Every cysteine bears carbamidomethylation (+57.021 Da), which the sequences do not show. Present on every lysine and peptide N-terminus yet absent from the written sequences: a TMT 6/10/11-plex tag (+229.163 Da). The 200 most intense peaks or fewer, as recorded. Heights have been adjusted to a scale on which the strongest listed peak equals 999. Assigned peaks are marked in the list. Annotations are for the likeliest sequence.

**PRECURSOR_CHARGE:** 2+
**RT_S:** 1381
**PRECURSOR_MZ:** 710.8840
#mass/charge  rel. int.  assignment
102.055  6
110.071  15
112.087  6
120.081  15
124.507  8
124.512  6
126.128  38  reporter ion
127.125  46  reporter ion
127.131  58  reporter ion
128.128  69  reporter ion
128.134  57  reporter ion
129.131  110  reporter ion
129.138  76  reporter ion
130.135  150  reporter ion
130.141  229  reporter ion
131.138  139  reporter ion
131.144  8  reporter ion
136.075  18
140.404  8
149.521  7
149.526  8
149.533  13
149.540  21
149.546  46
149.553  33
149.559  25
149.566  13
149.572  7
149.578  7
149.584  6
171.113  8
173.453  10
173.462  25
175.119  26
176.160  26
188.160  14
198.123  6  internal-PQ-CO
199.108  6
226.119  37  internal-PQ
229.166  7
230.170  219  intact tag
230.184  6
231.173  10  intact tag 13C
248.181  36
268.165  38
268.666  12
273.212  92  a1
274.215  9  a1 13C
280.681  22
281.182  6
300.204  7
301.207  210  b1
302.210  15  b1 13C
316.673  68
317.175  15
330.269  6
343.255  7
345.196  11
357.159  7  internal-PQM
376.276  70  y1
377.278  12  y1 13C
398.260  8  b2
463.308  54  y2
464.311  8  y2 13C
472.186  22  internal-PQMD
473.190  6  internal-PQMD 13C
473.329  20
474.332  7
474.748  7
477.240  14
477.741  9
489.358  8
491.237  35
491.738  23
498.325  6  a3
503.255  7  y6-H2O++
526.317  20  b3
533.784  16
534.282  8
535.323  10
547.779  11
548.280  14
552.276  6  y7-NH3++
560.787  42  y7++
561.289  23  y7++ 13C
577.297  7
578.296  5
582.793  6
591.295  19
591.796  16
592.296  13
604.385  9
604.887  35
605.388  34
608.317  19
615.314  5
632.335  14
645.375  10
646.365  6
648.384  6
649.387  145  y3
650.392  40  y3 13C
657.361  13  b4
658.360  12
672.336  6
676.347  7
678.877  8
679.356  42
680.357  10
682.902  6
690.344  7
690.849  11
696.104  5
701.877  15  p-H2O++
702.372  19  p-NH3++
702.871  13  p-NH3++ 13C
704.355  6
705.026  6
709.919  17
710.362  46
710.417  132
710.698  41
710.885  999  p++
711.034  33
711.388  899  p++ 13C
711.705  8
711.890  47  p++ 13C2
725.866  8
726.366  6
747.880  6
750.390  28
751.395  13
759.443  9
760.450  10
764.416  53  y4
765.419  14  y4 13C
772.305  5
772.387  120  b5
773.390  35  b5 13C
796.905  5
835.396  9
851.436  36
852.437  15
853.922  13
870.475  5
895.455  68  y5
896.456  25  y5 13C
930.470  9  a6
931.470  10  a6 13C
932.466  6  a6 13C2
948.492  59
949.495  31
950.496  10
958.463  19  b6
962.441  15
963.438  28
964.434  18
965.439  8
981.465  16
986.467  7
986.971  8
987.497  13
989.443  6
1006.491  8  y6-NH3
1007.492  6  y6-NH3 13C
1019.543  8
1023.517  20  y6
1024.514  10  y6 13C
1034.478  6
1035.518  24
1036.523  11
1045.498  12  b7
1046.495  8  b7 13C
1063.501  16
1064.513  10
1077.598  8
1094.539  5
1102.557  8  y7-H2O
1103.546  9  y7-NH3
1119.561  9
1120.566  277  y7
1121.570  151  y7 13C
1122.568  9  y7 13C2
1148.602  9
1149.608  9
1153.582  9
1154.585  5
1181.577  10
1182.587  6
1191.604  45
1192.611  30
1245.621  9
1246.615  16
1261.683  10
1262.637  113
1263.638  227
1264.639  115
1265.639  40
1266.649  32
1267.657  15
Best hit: APQMDWSK, probability 99%
Modified residues: only the fixed ones
Elemental formula: C58[13C]8H103N13[15N]2O17S
Source protein: Na(+)/H(+) exchange regulatory cofactor NHE-RF1 (NHERF1, O14745)
Residues: 343-350
Species: Homo sapiens
Observed mass: 1419.753 Da
Order not shown by the fragments: none

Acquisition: The specimen is from Homo sapiens. The sample: material: sperm from semen; clinical group: normal. The sample was digested using trypsin. Acquisition: HCD on Orbitrap Fusion.